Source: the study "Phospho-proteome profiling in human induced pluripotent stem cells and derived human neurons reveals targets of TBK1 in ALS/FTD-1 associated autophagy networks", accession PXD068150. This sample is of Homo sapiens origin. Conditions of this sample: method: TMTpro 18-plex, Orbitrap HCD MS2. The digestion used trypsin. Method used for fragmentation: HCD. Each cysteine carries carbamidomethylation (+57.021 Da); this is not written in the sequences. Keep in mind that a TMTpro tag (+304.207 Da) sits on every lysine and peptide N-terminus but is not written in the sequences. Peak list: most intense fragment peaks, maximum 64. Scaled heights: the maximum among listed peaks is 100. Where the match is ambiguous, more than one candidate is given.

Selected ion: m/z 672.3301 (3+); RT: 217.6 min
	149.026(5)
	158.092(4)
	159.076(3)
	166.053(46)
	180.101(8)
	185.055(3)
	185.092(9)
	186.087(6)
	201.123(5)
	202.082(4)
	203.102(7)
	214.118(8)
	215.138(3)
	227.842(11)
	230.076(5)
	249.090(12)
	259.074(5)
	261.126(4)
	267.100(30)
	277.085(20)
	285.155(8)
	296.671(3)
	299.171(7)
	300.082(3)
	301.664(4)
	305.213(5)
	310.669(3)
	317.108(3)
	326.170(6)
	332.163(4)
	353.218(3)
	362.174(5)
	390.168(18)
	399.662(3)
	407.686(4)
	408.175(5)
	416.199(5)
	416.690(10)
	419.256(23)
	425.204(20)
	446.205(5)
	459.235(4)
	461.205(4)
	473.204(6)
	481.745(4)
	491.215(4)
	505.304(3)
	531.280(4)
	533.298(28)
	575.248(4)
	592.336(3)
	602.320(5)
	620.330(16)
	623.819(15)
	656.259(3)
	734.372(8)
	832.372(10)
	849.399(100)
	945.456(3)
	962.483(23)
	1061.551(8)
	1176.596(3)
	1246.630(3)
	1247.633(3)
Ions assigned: {"166.05": "y1 +M[Oxidation]", "267.10": "y2 +T", "656.26": "y5 +M[Oxidation]EL", "419.26": "b1 +N", "533.30": "b2 +N", "620.33": "b3 +S", "734.37": "b4 +N", "849.40": "b5 +D", "962.48": "b6 +I", "1061.55": "b7 +V", "1246.63": "b9 +NA", "203.10": "y2-CH4SO", "249.09": "y2-H2O", "362.17": "y3-H2O", "491.22": "y4-H2O", "602.32": "b3-H2O", "832.37": "b5-NH3", "945.46": "b6-NH3", "505.30": "a2", "592.34": "a3", "158.09": "int. NA-CO", "186.09": "int. NA", "202.08": "int. NS", "214.12": "int. VN", "215.14": "int. LT", "230.08": "int. ND", "259.07": "int. M[Oxidation]E-H2O", "261.13": "int. IM[Oxidation]", "277.09": "int. M[Oxidation]E", "285.16": "int. VNA", "299.17": "int. NAI", "317.11": "int. SND", "332.16": "int. AIM[Oxidation]", "390.17": "int. IM[Oxidation]E", "446.21": "int. NAIM[Oxidation]", "461.21": "int. AIM[Oxidation]E", "305.21": "cleaved tag", "1247.63": "b9 isotope"}
ID: NNSNDIVNAIM[Oxidation]ELTM[Oxidation] (secure)
Chemical formula: C76[13C]7H140N20[15N]2O31S2 | Calculated mass: 2013.9672 Da | Matched intensity: 75% | Cleavages seen: 11 of 14 | Taxon: Homo sapiens | Precursor neutral mass: 2013.968 Da | Order taken from the database: N8-A9, M11-L13